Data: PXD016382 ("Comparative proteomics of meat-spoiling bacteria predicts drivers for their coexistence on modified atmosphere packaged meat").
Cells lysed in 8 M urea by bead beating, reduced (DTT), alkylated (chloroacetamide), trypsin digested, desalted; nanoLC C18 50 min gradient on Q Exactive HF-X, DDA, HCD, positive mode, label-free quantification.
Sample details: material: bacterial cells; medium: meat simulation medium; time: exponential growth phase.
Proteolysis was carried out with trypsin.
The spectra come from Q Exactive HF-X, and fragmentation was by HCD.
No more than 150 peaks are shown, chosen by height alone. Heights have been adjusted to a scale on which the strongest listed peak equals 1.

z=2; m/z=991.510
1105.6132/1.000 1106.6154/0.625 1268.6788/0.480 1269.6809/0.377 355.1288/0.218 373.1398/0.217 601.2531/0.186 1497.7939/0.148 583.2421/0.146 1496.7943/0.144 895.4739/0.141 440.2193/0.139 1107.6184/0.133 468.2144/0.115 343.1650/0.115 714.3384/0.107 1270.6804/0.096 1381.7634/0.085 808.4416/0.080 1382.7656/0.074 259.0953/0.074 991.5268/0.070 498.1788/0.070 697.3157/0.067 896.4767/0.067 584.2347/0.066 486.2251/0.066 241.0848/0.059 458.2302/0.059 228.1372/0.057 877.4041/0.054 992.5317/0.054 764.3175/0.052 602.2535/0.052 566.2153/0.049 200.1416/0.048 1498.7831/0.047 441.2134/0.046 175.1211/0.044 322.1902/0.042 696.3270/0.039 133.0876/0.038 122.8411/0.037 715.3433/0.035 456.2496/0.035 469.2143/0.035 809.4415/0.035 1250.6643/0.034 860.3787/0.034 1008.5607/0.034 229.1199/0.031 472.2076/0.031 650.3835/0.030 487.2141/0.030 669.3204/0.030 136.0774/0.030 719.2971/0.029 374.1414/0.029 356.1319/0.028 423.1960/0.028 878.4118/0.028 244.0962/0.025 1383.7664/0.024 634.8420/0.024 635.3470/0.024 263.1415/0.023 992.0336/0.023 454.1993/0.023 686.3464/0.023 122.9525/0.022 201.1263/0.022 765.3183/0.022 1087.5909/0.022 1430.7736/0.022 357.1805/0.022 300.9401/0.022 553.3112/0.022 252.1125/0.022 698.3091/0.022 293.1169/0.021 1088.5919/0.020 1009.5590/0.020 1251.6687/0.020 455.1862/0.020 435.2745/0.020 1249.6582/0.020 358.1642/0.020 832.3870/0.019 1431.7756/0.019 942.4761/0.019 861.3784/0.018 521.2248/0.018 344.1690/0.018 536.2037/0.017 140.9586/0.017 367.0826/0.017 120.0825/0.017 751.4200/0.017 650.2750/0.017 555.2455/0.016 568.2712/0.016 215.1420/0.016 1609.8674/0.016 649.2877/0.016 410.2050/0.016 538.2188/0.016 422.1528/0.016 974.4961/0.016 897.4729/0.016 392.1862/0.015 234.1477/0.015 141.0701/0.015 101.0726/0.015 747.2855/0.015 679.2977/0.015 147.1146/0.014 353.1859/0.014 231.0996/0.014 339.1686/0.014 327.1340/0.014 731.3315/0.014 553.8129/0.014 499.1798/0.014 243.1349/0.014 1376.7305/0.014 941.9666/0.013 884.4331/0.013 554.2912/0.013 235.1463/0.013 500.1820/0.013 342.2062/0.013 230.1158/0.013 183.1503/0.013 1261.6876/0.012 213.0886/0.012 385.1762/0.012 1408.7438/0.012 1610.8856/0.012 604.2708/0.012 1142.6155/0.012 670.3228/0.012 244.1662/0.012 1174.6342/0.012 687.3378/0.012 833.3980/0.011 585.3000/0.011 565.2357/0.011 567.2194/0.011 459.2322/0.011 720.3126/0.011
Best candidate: EENIDIYPISGTGSAIFR (confident, 99%)
Modifications: none | Formula: C88H136N22O30 | Observed mass: 1981.005 Da | Order not shown by the fragments: T12-A15
Fragment annotation: 120.0825 [imm. F] | 136.0774 [imm. Y] | 175.1211 [y1] | 200.1416 [int NI-CO] | 201.1263 [int IS] | 228.1372 [int NI] | 229.1199 [int ID] | 231.0996 [a2] | 241.0848 [b2-H2O] | 244.0962 [int EN] | 259.0953 [b2] | 322.1902 [y2] | 339.1686 [int ENI-H2O] | 342.2062 [int IDI] | 343.1650 [int NID] | 344.1690 [int NID 13C] | 355.1288 [b3-H2O] | 356.1319 [b3-H2O 13C] | 357.1805 [int ENI] | 373.1398 [b3] | 374.1414 [b3 13C] | 392.1862 [int DIY] | 435.2745 [y3] | 456.2496 [int NIDI] | 458.2302 [a4] | 459.2322 [a4 13C] | 468.2144 [b4-H2O] | 469.2143 [b4-H2O 13C] | 472.2076 [int ENID] | 486.2251 [b4] | 553.3112 [y11²⁺] | 553.8129 [y11²⁺ 13C] | 583.2421 [b5-H2O] | 601.2531 [b5] | 602.2535 [b5 13C] | 634.8420 [y12²⁺] | 635.3470 [y12²⁺ 13C] | 686.3464 [a6] | 696.3270 [b6-H2O] | 697.3157 [b6-NH3] | 714.3384 [b6] | 715.3433 [b6 13C] | 751.4200 [y7] | 808.4416 [y8] | 809.4415 [y8 13C] | 860.3787 [b7-NH3] | 861.3784 [b7-NH3 13C] | 877.4041 [b7] | 878.4118 [b7 13C] | 895.4739 [y9] | 896.4767 [y9 13C] | 897.4729 [y9 13C2] | 1008.5607 [y10] | 1009.5590 [y10 13C] | 1105.6132 [y11] | 1106.6154 [y11 13C] | 1107.6184 [y11 13C2] | 1250.6643 [y12-H2O] | 1251.6687 [y12-H2O 13C] | 1268.6788 [y12] | 1269.6809 [y12 13C] | 1270.6804 [y12 13C2] | 1381.7634 [y13] | 1382.7656 [y13 13C] | 1383.7664 [y13 13C2] | 1496.7943 [y14] | 1497.7939 [y14 13C] | 1609.8674 [y15]